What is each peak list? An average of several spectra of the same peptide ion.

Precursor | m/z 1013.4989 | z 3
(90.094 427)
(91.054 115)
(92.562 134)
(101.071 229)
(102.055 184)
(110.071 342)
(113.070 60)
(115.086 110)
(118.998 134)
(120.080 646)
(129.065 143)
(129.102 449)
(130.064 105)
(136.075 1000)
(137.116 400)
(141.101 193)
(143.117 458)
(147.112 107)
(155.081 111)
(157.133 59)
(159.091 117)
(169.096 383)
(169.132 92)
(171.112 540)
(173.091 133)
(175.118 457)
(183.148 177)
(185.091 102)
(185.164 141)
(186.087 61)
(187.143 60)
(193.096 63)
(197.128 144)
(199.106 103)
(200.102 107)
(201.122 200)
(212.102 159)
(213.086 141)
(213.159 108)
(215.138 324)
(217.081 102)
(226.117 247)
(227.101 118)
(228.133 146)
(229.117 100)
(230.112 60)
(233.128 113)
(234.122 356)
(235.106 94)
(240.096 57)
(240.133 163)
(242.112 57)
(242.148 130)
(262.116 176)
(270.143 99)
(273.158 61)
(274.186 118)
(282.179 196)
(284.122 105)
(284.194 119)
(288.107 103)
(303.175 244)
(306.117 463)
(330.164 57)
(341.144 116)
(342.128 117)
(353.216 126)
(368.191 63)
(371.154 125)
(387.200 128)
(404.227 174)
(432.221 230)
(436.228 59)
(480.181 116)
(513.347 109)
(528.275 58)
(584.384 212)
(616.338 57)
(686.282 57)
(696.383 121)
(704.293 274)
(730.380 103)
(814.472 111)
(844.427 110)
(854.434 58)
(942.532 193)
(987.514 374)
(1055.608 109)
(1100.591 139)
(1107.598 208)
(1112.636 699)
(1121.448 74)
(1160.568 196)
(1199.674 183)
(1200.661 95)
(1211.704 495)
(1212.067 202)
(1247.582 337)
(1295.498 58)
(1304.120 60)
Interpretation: GINFIAC[+57.0215]PTCSRQEFDVIGTVNALEQR
ID confidence: 90%
Modifications: carbamidomethylation on C7
Calculated mass: 3037.4750 Da
Explained intensity: 26%
Bonds covered: 12 of 26
Source protein: 4-hydroxy-3-methylbut-2-en-1-yl diphosphate synthase (flavodoxin) (ispG, P62620)
Location: 264-290
Protein's organism: Escherichia coli
Labelled peaks: imm. Q at 101.07, imm. E at 102.06, imm. F at 120.08, a2 at 143.12, b2 at 171.11, y1 at 175.12, y2 at 303.18, a4 at 404.23, b4 at 432.22, b5-NH3 at 528.28, b6 at 616.34, y6 at 730.38, y9 at 987.51, y10 at 1100.59, y11 at 1199.67, y11 isotope at 1200.66, b22++ at 1212.07, b23++ at 1247.58, b24++ at 1304.12

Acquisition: Material from Escherichia coli was analysed. Fragmentation | HCD.